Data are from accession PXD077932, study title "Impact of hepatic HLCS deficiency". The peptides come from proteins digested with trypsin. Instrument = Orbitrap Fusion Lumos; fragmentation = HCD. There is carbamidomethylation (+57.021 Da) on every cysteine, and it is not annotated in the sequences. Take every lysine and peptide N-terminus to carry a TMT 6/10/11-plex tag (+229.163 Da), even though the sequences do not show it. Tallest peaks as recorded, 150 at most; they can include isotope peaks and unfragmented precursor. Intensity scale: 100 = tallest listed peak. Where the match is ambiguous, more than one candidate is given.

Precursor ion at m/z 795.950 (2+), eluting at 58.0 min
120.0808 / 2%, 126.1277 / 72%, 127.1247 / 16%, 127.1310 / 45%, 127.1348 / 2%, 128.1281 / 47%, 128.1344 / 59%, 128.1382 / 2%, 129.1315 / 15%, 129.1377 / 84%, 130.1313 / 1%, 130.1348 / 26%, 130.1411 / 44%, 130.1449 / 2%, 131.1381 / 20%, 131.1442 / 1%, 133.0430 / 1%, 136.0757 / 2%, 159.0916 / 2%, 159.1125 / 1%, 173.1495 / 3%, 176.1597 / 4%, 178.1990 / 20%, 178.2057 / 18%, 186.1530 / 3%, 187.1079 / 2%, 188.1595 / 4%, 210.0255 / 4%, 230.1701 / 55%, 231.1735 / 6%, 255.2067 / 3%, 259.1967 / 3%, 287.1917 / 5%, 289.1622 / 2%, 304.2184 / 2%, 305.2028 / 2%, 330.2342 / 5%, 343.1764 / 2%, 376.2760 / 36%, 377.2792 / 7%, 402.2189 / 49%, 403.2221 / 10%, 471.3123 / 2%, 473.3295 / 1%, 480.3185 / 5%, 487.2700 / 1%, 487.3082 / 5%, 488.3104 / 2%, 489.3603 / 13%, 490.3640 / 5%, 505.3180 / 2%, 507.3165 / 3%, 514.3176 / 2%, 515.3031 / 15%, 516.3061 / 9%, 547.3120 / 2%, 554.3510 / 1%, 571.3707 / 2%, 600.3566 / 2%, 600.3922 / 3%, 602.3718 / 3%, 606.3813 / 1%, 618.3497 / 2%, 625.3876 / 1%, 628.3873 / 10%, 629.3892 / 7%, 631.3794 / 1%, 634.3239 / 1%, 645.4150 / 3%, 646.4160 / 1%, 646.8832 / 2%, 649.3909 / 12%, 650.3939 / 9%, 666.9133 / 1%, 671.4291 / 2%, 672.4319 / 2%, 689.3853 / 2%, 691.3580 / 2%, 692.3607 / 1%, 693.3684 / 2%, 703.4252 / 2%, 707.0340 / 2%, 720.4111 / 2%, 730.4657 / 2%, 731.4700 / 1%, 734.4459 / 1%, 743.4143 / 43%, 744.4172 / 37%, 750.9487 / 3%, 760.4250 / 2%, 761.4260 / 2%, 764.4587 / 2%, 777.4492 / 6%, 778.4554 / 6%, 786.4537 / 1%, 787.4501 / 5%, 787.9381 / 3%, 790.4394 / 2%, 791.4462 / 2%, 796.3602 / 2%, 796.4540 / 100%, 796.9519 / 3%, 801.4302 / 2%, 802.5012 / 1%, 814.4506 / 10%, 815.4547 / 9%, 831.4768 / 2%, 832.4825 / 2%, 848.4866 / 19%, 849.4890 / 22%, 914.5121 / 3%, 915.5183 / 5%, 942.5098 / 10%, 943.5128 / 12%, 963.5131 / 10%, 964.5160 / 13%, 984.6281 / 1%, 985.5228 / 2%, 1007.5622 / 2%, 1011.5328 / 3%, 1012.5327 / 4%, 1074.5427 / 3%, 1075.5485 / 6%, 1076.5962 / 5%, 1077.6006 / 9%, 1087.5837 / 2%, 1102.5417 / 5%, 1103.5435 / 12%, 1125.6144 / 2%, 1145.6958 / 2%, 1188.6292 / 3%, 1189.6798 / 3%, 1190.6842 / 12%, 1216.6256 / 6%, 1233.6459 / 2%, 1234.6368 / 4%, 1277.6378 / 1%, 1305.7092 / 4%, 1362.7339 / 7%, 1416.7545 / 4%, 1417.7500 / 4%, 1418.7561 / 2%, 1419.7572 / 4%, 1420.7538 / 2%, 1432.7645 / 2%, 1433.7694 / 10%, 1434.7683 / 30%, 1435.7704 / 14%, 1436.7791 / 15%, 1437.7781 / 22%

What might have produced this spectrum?
GDILDAQCLK - secure, 99%

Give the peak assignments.
y1 376.2760; y2 489.3603; y3 649.3909; y4 777.4492; y5 848.4866; y6 963.5131; y7 1076.5962; y8 1189.6798; b1 287.1917; b2 402.2189; b3 515.3031; b4 628.3873; b5 743.4143; b6 814.4506; b7 942.5098; b8 1102.5417; y3-H2O 631.3794; y4-NH3 760.4250; a1 259.1967; a3 487.3082; a4 600.3922; a6 786.4537; a7 914.5121; a8 1074.5427; C(cam) immonium 133.0430; whole tag 230.1701; tag reporter 126.1277; tag reporter 127.1247; tag reporter 127.1310; tag reporter 127.1348; tag reporter 128.1281; tag reporter 128.1344; tag reporter 128.1382; tag reporter 129.1315; tag reporter 129.1377; tag reporter 130.1313; tag reporter 130.1348; tag reporter 130.1411; tag reporter 130.1449; tag reporter 131.1381; tag reporter 131.1442; whole tag 13C 231.1735; y1 13C 377.2792; b2 13C 403.2221; a3 13C 488.3104; y2 13C 490.3640; b3 13C 516.3061; b4 13C 629.3892; y3 13C 650.3939; b5 13C 744.4172; y4 13C 778.4554; b6 13C 815.4547

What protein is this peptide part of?
NADPH-dependent 3-keto-steroid reductase Hsd3b4 (Hsd3b4, Q61767), residues 61 to 70 (shared; other genes: 2).

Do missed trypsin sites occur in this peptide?
No, none.

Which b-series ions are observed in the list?
b1, b2, b3, b4, b5, b6, b7 and b8.

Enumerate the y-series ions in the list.
y1, y2, y3, y4, y5, y6, y7 and y8.